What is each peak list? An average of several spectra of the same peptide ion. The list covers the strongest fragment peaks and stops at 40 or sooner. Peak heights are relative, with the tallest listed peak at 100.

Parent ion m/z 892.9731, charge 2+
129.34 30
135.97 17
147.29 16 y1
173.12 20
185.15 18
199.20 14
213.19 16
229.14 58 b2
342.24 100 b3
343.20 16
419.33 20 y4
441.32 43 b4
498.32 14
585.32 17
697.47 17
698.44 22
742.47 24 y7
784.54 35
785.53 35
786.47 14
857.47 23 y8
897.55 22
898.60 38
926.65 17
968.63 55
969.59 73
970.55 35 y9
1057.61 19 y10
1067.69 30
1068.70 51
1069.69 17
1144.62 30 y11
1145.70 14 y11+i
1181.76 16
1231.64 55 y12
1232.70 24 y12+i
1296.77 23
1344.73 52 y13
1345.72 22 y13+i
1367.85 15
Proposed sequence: DILVLSSSIDSHVSANK
Confidence in the match: 0.99
Not ruled out: n/a
Modified residues: none
Calculated monoisotopic mass: 1783.9316 Da
Bonds covered: 11 of 16

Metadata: Origin (species): Zea mays. Method used for fragmentation: HCD. MS2 resolution: low (0.5 m/z tolerance).